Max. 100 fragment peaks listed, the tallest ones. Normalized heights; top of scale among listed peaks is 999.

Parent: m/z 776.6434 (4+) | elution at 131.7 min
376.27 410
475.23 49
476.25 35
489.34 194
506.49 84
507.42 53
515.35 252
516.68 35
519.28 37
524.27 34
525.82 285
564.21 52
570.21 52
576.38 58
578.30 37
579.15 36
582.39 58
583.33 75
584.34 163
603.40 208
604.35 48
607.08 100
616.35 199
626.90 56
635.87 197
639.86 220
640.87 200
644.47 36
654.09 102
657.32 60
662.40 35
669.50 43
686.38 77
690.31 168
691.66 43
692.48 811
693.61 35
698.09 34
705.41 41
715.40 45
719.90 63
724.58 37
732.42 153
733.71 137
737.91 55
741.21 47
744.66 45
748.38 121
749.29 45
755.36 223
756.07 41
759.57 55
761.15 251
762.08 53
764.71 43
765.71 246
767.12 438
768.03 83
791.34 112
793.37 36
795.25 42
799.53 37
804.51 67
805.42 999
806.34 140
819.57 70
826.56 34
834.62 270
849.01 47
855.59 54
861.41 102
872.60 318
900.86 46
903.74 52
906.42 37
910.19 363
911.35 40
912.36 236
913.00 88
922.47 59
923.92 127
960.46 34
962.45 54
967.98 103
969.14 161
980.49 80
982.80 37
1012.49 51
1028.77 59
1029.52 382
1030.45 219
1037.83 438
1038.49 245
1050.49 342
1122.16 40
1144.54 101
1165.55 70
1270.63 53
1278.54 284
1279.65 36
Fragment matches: 376.27 y1 +K[+229.1629], 489.34 y2 +L, 603.40 y3 +N, 732.42 y4 +E, 861.41 y5 +E, 1029.52 y7 +PA, 515.35 y7 2+, 1144.54 y8 +D, 819.57 y12 2+, 912.36 y14 2+ +GE, 969.14 y15 2+ +L, 767.12 y18 3+ +PQH, 690.31 b4, 805.42 b5 +D, 584.34 b8 2+ +PQH, 733.71 b11 2+ +LGE, 923.92 b14 2+ +WGH, 616.35 b14 3+, 980.49 b15 2+ +L, 654.09 b15 3+, 1038.49 b16 2+ +D, 1122.16 b18 2+ +PA, 748.38 b18 3+, 834.62 b20 3+ +EE, 872.60 b21 3+ +N, 910.19 b22 3+ +L, 715.40 y4-NH3, 692.48 b16 3+ or y16 3+, 604.35 y3 isotope, 806.34 b5 isotope
Potential peptides: {"[+229.1629]-SFPEDPQHLGEWGHLDPAEENLK[+229.1629]": 0.99}
Matched intensity: 54%; Organism: Homo sapiens; Observed mass: 3102.544 Da

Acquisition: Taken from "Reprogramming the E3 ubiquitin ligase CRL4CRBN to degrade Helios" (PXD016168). Sample from Homo sapiens. Recorded for this sample: run type: fraction series; strain: Jurkat; material: cells; health: T-cell acute lymphoblastic leukemia cell line; time: 4 hours; tmt channels: vehicle (DMSO) x3, ALV1 1 µM, ALV2 1 µM; fraction: 5. The protease used was trypsin. Which instrument and fragmentation? Orbitrap Fusion Lumos and CID. Expect fragment mass errors of up to 0.5 m/z.